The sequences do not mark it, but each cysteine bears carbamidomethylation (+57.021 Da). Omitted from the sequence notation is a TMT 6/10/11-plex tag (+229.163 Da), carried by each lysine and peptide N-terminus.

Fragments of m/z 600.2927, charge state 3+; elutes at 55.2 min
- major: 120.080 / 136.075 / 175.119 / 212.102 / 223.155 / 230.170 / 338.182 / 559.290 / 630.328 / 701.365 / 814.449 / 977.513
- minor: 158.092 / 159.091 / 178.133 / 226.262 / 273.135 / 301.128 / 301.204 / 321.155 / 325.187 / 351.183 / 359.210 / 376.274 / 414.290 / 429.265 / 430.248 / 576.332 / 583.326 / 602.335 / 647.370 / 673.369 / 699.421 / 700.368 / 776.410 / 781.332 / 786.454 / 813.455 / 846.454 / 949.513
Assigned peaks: 175.119 -> y1, 230.170 -> intact tag, 120.080 -> immonium F, 776.410 -> b5, 158.092 -> y1-17, 429.265 -> b2, 576.332 -> b3, 647.370 -> b4, 781.332 -> y6
Call: QAFAELESCLMDR [0.90]
PTMs: only the fixed ones; Chemical formula: C73[13C]4H124N19[15N]O25S2; Monoisotopic mass: 1797.8592 Da; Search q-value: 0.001; Species: Homo sapiens; Order not fixed by the main ion series: Q1-A2, L6-E7, S8-D12

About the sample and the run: Organism: Homo sapiens. Sample details: strain: SaOS-2; material: osteosarcoma cells; tmt mix: MST4 overexpression and empty vector control, three replicates each. Proteolysis: trypsin. Data were collected with HCD fragmentation on Orbitrap Fusion.